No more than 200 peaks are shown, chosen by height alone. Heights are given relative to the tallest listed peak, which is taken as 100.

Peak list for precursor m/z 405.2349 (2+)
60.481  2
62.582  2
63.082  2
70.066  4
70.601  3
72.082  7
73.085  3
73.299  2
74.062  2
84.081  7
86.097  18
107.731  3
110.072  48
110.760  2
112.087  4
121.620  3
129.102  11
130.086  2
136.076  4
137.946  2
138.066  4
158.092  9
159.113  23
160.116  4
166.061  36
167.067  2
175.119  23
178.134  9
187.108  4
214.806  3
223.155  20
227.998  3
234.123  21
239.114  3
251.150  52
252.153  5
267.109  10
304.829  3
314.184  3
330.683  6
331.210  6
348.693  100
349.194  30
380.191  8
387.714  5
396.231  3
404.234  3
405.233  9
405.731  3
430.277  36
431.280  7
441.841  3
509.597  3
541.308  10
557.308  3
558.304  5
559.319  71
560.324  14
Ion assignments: y1 +R at 175.119, y3 +GV at 331.210, y4 +V at 430.277, y5 +E at 559.319, y6++ +H at 348.693, b2 +LH at 251.150, b3 +E at 380.191, y1-NH3 at 158.092, y3-NH3 at 314.184, y5-H2O at 541.308, a2 at 223.155, prec-H2O++ at 396.231, prec++ at 405.233, int HE-CO at 239.114, int HE at 267.109, imm(V) at 72.082, imm(L/I) at 86.097, imm(H) at 110.072, imm(R-NH3) at 112.087, b2 13C at 252.153, y6++ 13C at 349.194, prec++ 13C at 405.731, y4 13C at 431.280, y5 13C at 560.324
Top hit: LHEVGVR - high
Modified residues: none | Chemical formula: C35H60N12O10 | Precursor error: -0.4 ppm | Intensity explained: 72% | Backbone bonds with an ion: 5 of 6 | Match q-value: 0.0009 | Protein: Pyruvate decarboxylase (ASPBRDRAFT_116396, A0A1L9UWP5) | Organism: Aspergillus brasiliensis | Measured neutral mass: 808.455 Da

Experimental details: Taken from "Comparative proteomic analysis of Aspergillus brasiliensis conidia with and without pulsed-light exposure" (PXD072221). Sample: Aspergillus brasiliensis CBS 101740. Proteins were digested with trypsin. Spectrometer: Q Exactive HF.